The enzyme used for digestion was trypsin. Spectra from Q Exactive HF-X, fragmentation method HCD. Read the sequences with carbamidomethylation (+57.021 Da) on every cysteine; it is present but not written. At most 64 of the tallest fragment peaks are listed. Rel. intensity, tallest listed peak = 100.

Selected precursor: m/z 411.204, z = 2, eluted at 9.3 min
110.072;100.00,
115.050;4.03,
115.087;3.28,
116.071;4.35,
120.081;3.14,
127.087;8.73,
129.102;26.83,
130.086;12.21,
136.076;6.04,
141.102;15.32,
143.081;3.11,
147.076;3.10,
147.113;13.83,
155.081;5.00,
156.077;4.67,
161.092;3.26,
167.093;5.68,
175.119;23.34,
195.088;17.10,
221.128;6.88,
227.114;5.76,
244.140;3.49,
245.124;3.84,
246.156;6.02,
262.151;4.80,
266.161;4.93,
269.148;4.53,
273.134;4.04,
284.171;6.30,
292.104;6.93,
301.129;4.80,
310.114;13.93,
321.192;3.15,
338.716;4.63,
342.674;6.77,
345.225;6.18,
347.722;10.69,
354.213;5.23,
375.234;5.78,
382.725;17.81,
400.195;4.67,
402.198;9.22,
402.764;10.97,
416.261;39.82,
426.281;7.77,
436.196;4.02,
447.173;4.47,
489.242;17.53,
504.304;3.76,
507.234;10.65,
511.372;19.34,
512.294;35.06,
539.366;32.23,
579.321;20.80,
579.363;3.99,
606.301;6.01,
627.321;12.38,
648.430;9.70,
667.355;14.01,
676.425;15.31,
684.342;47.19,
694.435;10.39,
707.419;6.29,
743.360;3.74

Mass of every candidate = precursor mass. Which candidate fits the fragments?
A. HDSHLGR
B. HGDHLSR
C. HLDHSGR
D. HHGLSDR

B - HGDHLSR. Series b and y, matched ions: 4 for A, 10 for B, 3 for C and 3 for D.

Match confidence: 99%
Matched peaks:
110.072  immonium H
167.093  a2+
175.119  y1+
195.088  b2+
244.140  y2-H2O+
245.124  y2-NH3+
262.151  y2+
292.104  b3-H2O+
310.114  b3+
342.674  y6++
375.234  y3+
402.198  precursor-H2O++
447.173  b4+
512.294  y4+
627.321  y5+
684.342  y6+